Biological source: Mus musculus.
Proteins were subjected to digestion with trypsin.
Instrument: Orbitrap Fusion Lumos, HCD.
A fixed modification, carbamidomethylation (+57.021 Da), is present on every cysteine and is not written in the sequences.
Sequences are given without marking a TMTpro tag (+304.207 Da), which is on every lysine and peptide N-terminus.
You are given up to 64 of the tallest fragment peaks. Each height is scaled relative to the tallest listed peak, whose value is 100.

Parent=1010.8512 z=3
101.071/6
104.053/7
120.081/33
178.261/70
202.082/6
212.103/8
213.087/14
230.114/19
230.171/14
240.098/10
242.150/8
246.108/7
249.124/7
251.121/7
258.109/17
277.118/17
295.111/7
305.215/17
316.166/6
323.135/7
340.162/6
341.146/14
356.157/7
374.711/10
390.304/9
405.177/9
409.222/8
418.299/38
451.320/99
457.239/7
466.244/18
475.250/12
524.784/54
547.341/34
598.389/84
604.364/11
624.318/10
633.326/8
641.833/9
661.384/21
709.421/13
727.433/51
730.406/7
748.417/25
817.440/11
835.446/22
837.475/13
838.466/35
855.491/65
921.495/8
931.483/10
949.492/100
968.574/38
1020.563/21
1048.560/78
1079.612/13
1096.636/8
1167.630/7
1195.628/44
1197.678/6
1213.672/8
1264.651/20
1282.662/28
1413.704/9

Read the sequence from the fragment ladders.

A precursor at m/z 1010.8512 with charge 3+ means a neutral mass of 3029.532 Da.

With water plus a proton (19.018) as the starting point, the y ladder from the C-terminus reads:
y1 451.320: +432.302 = K(+304.21)
y2 598.389: +147.069 = F
y3 727.433: +129.044 = E
y4 855.491: +128.058 = Q
y5 968.574: +113.083 = L/I
y6 1096.636: +128.062 = Q
y7 1197.678: +101.042 = T
The last y ion falls 1832.86 short of MH+, which corresponds to an unread stretch

b series, N-terminal end first, starting from the mass of a proton (1.007):
b1 418.299: +417.292 = L/I with the terminal +304.21
b2 547.341: +129.042 = E
b3 604.364: +57.023 = G
b4 661.384: +57.020 = G
b5 748.417: +87.033 = S
b6 835.446: +87.029 = S
b7 949.492: +114.046 = N
b8 1048.560: +99.068 = V
b9 1195.628: +147.068 = F
b10 1282.662: +87.034 = S

Across the two ladders, b 1282.662 to the complement of y 1197.678: 551.21 = an unread stretch

These steps get as far as LEGGSSNVFS[gap 551.21]TQLQEFK, leaving the gaps open. L is written for L/I.

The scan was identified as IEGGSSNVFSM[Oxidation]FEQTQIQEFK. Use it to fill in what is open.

551.21 = M[Oxidation]FEQ (calculated 551.205)
Total: 3029.530 Da calculated, 3029.532 Da from the precursor.

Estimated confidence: 99%
Ions assigned: 451.32 (y(1)) | 598.39 (y(2)) | 727.43 (y(3)) | 855.49 (y(4)) | 968.57 (y(5)) | 1096.64 (y(6)) | 1197.68 (y(7)) | 418.30 (b(1)) | 547.34 (b(2)) | 604.36 (b(3)) | 661.38 (b(4)) | 748.42 (b(5)) | 835.45 (b(6)) | 949.49 (b(7)) | 1048.56 (b(8)) | 1195.63 (b(9)) | 1282.66 (b(10)) | 709.42 (y(3)-H2O) | 837.48 (y(4)-H2O) | 838.47 (y(4)-NH3) | 1079.61 (y(6)-NH3) | 730.41 (b(5)-H2O) | 817.44 (b(6)-H2O) | 931.48 (b(7)-H2O) | 1264.65 (b(10)-H2O) | 390.30 (a(1)) | 921.50 (a(7)) | 1020.56 (a(8)) | 1167.63 (a(9)) | 202.08 (internal-SN) | 212.10 (internal-QT-H2O) | 230.11 (internal-QT) | 240.10 (internal-EQ-H2O) | 242.15 (internal-QI) | 249.12 (internal-FE-CO) | 258.11 (internal-EQ) | 277.12 (internal-FE) | 295.11 (internal-M[Oxidation]F) | 405.18 (internal-FEQ) | 101.07 (Q immonium) | 104.05 (M immonium) | 120.08 (F immonium) | 305.22 (intact tag)